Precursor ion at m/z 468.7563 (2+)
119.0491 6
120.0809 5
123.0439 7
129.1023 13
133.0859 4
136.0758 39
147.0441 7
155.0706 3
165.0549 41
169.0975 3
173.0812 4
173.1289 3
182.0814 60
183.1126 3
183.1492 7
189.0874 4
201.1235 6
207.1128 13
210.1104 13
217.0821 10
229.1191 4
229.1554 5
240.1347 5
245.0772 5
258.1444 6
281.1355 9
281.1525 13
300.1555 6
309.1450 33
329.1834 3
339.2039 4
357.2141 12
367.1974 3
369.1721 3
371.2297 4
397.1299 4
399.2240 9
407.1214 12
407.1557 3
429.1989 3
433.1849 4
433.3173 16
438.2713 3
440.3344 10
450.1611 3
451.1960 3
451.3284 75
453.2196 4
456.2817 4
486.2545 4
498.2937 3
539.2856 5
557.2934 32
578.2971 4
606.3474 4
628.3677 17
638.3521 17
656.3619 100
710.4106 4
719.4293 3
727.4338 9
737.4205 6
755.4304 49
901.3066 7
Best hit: KEVEAVVY
Reliability: confident, 99%
Modifications: none | Monoisotopic mass: 935.4964 Da | Explained intensity: 52% | Backbone bonds with an ion: 6 of 7 | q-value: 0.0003 | From protein: 2-(3-amino-3-carboxypropyl)histidine synthase subunit 1 (DPH1, Q9BZG8) | Location: 221-228 | Protein's organism: Homo sapiens
Interpreted peaks:
ion	m/z
Y immonium	136.0758
y1	182.0814
internal EV-28	201.1235
internal EV	229.1191
b2-18	240.1347
b2	258.1444
y2	281.1525
internal VEA	300.1555
b3-18	339.2039
b3	357.2141
internal VEAV	399.2240
internal EVEA	429.1989
b4	486.2545
b5-18	539.2856
b5	557.2934
a6	628.3677
b6-18	638.3521
b6	656.3619
a7	727.4338
b7-18	737.4205
b7	755.4304

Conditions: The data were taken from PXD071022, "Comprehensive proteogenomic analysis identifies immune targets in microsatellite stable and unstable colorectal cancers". Material from Homo sapiens was analysed. Sample details: material: primary tumor tissue (large intestine); clinical group: colorectal adenocarcinoma; extract: HLA class I peptides (W6/32 immunoprecipitation). Which protease was used? None; the peptides were measured undigested. What were the spectra measured on? Orbitrap Ascend.